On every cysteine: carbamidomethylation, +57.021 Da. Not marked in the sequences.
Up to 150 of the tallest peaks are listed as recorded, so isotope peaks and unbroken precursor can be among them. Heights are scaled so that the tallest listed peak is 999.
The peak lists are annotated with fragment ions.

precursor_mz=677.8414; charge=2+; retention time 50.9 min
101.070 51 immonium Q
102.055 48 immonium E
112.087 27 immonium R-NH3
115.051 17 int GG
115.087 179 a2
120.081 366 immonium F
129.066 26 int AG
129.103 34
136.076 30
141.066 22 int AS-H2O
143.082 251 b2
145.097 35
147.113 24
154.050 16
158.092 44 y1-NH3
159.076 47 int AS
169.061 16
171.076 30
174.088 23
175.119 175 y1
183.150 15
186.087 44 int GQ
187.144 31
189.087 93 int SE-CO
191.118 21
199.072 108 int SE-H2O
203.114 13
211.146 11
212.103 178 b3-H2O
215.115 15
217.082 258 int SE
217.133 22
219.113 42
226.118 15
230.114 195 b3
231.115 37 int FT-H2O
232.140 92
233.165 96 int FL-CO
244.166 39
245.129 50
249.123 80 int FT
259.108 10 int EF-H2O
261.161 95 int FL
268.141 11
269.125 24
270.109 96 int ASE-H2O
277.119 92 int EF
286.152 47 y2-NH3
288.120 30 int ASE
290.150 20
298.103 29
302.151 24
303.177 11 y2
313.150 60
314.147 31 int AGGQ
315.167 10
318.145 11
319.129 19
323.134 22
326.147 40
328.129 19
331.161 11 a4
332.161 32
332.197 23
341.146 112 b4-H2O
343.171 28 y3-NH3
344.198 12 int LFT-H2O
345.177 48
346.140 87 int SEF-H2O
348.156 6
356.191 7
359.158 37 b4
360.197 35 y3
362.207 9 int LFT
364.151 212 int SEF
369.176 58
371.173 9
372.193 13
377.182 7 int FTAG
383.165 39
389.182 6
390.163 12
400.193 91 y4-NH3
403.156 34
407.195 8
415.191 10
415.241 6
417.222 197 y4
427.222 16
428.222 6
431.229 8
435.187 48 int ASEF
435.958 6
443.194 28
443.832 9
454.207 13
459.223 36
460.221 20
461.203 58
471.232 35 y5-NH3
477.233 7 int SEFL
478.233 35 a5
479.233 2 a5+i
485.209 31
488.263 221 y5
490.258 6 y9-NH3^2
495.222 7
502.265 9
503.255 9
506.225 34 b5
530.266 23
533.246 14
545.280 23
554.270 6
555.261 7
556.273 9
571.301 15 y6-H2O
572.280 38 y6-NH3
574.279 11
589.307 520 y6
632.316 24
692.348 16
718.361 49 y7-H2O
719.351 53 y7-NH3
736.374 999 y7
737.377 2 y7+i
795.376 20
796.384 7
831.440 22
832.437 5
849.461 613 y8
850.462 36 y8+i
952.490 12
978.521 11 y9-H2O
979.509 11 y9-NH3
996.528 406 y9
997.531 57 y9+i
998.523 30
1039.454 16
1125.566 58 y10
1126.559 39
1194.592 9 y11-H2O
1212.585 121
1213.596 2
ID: AASEFLFTAGGQR (0.99)
Mods: none; Precursor error: +0.4 ppm; Bonds covered: 11 of 12; From protein: Selenide, water dikinase (selD, A0A0B7GWY0); Observed mass: 1353.668 Da

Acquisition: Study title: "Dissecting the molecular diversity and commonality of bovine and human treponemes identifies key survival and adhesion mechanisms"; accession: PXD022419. Conditions of this sample: material: cell pellet. Protein cleavage by trypsin. Instrument = Q Exactive.